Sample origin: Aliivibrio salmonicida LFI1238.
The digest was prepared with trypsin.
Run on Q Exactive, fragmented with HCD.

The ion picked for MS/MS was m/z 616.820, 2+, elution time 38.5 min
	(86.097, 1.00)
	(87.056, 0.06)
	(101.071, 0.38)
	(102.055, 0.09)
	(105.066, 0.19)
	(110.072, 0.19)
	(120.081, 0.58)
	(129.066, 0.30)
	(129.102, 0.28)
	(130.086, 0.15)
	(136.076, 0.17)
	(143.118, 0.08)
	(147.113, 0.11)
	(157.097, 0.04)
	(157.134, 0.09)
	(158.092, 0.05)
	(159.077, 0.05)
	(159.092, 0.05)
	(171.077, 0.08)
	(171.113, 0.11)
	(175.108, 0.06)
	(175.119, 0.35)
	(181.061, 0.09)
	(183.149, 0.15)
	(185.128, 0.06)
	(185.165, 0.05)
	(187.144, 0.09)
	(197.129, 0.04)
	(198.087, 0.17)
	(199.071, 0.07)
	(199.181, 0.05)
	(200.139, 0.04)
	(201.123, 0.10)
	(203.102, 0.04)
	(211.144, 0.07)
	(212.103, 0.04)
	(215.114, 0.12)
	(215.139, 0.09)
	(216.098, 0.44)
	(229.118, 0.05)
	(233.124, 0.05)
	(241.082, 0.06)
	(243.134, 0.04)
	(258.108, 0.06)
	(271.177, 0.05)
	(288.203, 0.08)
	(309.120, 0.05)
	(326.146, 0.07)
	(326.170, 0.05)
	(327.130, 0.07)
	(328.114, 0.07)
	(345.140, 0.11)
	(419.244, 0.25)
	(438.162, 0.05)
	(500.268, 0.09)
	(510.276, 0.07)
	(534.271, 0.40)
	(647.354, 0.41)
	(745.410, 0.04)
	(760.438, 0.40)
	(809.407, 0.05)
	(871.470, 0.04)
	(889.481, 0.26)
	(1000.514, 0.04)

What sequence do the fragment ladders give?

The precursor at m/z 616.820 with charge 2+ has a neutral mass of 1231.625 Da.

y series, C-terminal residue first, counted from water plus a proton (19.018):
y1 175.119: +156.101 = R
y2 288.203: +113.084 = L/I
y3 419.244: +131.041 = M
y4 534.271: +115.027 = D
y5 647.354: +113.083 = L/I
y6 760.438: +113.084 = L/I
y7 889.481: +129.043 = E
What is left from the last y ion to MH+: 343.15 = a gap of unknown composition

b-ion series, N-terminus onward, starting at 1.007 (a proton):
b ion 129.066: +128.059 = a gap consistent with Q, or A + G
b ion 216.098: +87.032 = S

The complement of y 889.481 lies 128.06 from b 216.098: Q

Sequence with mass gaps: <128.059>SQELLDMLR. Read L as L or I.

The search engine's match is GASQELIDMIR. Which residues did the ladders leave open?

Gap 128.059 -> GA (128.059)
Peptide mass: 1231.623 Da (calculated).

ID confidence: firm, 99%
Fragment assignments: {"y1": 175.119, "y2": 288.203, "y3": 419.244, "y4": 534.271, "y5": 647.354, "y6": 760.438, "y7": 889.481, "b2": 129.066, "b3": 216.098, "y1-NH3": 158.092, "y2-NH3": 271.177, "y7-H2O": 871.470, "y8-NH3": 1000.514, "y8-H2O²⁺": 500.268, "b3-H2O": 198.087, "b4-H2O": 326.146, "b4-NH3": 327.130, "a2": 101.071, "int(AS)": 159.077, "int(ID-CO)": 201.123, "int(EL-CO)": 215.139, "int(ID)": 229.118, "int(EL)": 243.134, "int(QE)": 258.108, "int(SQE)": 345.140, "imm(L/I)": 86.097, "imm(E)": 102.055}